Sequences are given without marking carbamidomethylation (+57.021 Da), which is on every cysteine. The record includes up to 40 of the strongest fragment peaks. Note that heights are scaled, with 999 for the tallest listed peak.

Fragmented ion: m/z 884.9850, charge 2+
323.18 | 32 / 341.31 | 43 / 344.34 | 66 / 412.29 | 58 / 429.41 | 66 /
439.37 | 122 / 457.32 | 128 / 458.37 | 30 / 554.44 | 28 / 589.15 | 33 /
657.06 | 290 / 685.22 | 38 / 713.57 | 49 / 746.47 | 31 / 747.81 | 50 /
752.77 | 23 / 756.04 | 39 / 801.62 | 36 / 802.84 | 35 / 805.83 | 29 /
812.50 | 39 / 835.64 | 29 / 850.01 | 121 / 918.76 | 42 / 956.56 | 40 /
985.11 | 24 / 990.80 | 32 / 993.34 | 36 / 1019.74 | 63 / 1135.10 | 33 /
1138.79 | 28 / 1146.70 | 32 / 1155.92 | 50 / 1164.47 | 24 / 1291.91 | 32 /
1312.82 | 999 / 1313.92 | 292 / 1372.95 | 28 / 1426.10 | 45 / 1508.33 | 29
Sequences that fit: {"GGSAAIPPVTLTESLLN[+0.9840]K": 0.75}
Neutral mass: 1767.955 Da
Annotated peaks: 344.34: b5; 429.41: a6; 439.37: b6-H2O; 457.32: b6; 458.37: b6 M+1; 554.44: b7; 657.06: y12++; 713.57: y13++; 805.83: y7; 918.76: y8; 1019.74: y9; 1312.82: y12; 1313.92: y12 M+1; 1426.10: y13

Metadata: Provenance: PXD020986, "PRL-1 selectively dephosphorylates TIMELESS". The analysed material came from Drosophila melanogaster. Experimental condition: strain: S2; material: cells, immunoprecipitated gel band. The digestion used trypsin. These are CID spectra acquired on LTQ Orbitrap Elite. MS2 resolution: low (0.5 m/z tolerance).